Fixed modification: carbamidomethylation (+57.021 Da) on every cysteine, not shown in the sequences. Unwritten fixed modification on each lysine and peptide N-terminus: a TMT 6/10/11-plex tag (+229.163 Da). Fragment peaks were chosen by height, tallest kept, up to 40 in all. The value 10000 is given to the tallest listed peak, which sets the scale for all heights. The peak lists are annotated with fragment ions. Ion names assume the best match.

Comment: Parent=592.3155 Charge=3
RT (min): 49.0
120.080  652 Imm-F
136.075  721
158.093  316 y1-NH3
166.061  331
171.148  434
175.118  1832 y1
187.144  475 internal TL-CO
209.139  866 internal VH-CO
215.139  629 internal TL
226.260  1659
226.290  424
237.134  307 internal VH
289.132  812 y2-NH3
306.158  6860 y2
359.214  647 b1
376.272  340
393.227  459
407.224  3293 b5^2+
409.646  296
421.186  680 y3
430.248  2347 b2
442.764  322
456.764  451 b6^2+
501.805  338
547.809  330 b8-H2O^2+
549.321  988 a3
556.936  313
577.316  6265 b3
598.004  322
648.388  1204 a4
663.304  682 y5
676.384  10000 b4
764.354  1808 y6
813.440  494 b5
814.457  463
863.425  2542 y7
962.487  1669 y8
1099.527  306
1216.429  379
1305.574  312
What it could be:
- EAFVHVVTLEDMR: 99%
Chemical formula: C76[13C]4H128N19[15N]O23S
Theoretical neutral mass: 1773.9286 Da
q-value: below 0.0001
Protein's organism: Homo sapiens

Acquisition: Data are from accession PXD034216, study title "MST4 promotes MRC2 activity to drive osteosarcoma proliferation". Species of origin: Homo sapiens. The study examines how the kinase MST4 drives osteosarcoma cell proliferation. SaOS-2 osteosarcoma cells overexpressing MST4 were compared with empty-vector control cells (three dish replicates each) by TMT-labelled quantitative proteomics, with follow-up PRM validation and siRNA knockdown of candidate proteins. Recorded for this sample: strain: SaOS-2; material: osteosarcoma cells; tmt mix: MST4 overexpression and empty vector control, three replicates each. Digestion of the proteins employed trypsin. Note that the data were acquired on Orbitrap Fusion with HCD fragmentation.